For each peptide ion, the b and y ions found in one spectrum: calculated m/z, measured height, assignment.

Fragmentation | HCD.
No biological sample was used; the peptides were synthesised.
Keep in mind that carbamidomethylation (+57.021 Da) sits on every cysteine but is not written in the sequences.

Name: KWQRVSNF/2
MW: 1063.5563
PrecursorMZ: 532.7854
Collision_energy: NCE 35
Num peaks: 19
166.086 20 y1
280.129 8 y2
300.174 3 b4^2
311.669 1 y5^2
315.182 6 b2
349.708 2 b5^2
367.161 2 y3
393.224 7 b6^2
443.240 3 b3
450.246 16 b7^2
466.230 1 y4
468.738 2 y7^2
599.341 7 b4
622.331 15 y5
698.410 4 b5
750.389 72 y6
785.442 5 b6
899.485 8 b7
936.469 100 y7

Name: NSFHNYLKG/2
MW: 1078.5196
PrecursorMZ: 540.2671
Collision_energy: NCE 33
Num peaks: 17
202.082 31 b2
204.134 100 y2
300.630 1 b5^2
317.218 12 y3
349.151 12 b3
366.195 17 y6^2
439.730 6 y7^2
480.282 9 y4
483.246 11 y8^2
486.210 42 b4
594.325 22 y5
600.253 63 b5
731.383 25 y6
763.316 67 b6
876.400 12 b7
878.452 9 y7
965.484 2 y8

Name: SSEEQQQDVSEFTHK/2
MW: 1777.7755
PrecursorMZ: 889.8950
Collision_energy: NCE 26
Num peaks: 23
147.113 10 y1
175.071 7 b2
284.172 28 y2
304.114 21 b3
385.219 30 y3
433.157 30 b4
532.288 39 y4
561.215 35 b5
661.330 17 y5
673.820 12 y11^2
689.274 33 b6
738.342 29 y12^2
748.362 100 y6
817.332 22 b7
846.379 17 y14^2
847.431 36 y7
932.359 18 b8
962.458 70 y8
1031.428 24 b9
1090.516 73 y9
1218.575 52 y10
1346.634 24 y11
1475.676 13 y12

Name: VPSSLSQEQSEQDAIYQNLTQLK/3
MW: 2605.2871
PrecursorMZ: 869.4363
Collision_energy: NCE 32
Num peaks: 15
147.113 18 y1
260.197 23 y2
388.255 9 y3
484.277 13 b5
489.303 38 y4
602.387 12 y5
699.367 13 b7
716.430 40 y6
828.410 23 b8
844.489 38 y7
956.468 32 b9
1007.552 100 y8
1120.636 22 y9
1172.543 21 b11
1191.673 10 y10

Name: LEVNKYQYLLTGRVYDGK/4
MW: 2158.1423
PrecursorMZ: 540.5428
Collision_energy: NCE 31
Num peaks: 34
147.113 17 y1
204.134 100 y2
243.134 77 b2
319.161 8 y3
397.711 3 y7^2
438.235 3 b7^2
448.235 17 y8^2
456.245 3 b4
482.225 3 y4
504.777 31 y9^2
519.766 2 b8^2
561.319 24 y10^2
568.642 23 y14^3
576.308 2 b9^2
581.293 2 y5
606.656 47 y15^3
639.679 94 y16^3
642.851 26 y11^2
671.686 4 b17^3
682.693 46 y17^3
683.374 34 b11^2
706.880 22 y12^2
737.394 2 y6
747.404 4 b6
788.412 52 y13^2
794.416 10 y7
852.459 23 y14^2
875.462 5 b7
895.463 21 y8
909.481 14 y15^2
1008.547 16 y9
1038.526 3 b8
1121.631 5 y10
1284.695 5 y11

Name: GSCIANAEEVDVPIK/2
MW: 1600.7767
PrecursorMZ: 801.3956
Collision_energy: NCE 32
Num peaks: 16
147.113 30 y1
260.197 12 y2
305.091 27 b3
357.250 100 y3
418.175 6 b4
456.318 21 y4
489.213 7 b5
571.345 10 y5
670.413 7 y6
674.293 5 b7
799.456 9 y7
928.499 17 y8
999.536 15 y9
1113.579 22 y10
1184.616 23 y11
1297.700 5 y12

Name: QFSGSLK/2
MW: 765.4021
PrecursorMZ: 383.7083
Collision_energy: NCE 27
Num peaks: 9
147.113 67 y1
246.145 12 y5^2
260.197 16 y2
276.134 2 b2
319.679 4 y6^2
347.229 22 y3
404.250 41 y4
491.282 100 y5
638.351 13 y6

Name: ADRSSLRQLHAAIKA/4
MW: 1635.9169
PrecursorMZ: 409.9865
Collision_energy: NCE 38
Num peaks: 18
218.150 39 y2
305.687 5 y6^2
331.234 9 y3
343.172 5 b3
388.879 50 b10^3
393.714 60 b7^2
402.271 6 y4
412.558 14 b11^3
430.204 4 b4
436.237 6 b12^3
457.744 65 b8^2
514.286 100 b9^2
517.237 7 b5
582.815 86 b10^2
618.334 37 b11^2
630.321 7 b6
653.852 29 b12^2
1027.564 6 b9

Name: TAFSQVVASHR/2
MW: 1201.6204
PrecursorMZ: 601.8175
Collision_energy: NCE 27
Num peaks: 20
173.092 36 b2
175.119 15 y1
312.178 12 y2
320.160 21 b3
398.725 6 y7^2
399.210 27 y3
407.193 10 b4
442.241 25 y8^2
470.247 55 y4
515.775 91 y9^2
535.251 12 b5
551.294 16 y10^2
569.315 100 y5
634.320 17 b6
668.384 73 y6
733.388 5 b7
796.442 41 y7
804.425 2 b8
883.474 86 y8
1030.543 39 y9

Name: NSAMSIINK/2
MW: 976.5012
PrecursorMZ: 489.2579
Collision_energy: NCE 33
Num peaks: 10
147.113 100 y1
202.082 34 b2
244.166 21 y4^2
261.156 39 y2
273.119 19 b3
374.240 22 y3
432.236 12 y8^2
574.356 24 y5
705.396 39 y6
776.433 34 y7

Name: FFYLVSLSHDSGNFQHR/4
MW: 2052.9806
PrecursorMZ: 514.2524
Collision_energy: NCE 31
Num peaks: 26
175.119 13 y1
295.144 22 b2
312.178 7 y2
366.501 1 y9^3
395.511 2 y10^3
440.236 8 y3
458.207 5 b3
462.217 4 y12^3
495.239 8 y13^3
532.934 2 y14^3
549.247 19 y9^2
587.305 5 y4
592.763 30 y10^2
636.311 1 y16^3
649.305 18 y11^2
692.821 100 y12^2
701.348 2 y5
734.349 2 b13^2
742.355 95 y13^2
758.369 2 y6
798.898 35 y14^2
845.401 14 y7
880.429 4 y15^2
960.428 15 y8
1097.487 2 y9
1184.519 4 y10

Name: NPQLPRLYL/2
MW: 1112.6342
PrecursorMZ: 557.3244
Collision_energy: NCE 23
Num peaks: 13
132.102 16 y1
212.103 7 b2
295.165 10 y2
340.162 22 b3
410.245 5 b7^2
451.777 9 y7^2
453.246 21 b4
491.777 21 b8^2
500.303 93 y8^2
661.403 100 y5
774.487 30 y6
819.484 6 b7
902.546 19 y7

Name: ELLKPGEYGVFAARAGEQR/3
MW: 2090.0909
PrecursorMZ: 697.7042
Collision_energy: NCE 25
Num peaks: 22
175.119 1 y1
243.134 11 b2
303.178 7 y2
356.218 6 b3
484.313 2 b4
560.279 1 y5
581.310 1 y11^2
581.366 1 b5
617.329 4 b11^2
662.841 2 y12^2
688.366 1 b13^2
727.363 1 y13^2
755.873 3 y14^2
766.417 1 b14^2
767.430 1 b7
804.400 100 y15^2
830.446 1 b16^2
868.447 8 y16^2
894.968 5 b17^2
924.989 4 y17^2
958.997 1 b18^2
987.515 1 b9

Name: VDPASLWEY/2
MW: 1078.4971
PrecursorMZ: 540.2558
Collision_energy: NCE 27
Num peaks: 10
182.081 100 y1
215.103 16 b2
311.124 10 y2
383.193 5 b4
470.225 7 b5
497.203 15 y3
583.309 23 b6
769.388 22 b7
865.409 7 y7
898.430 27 b8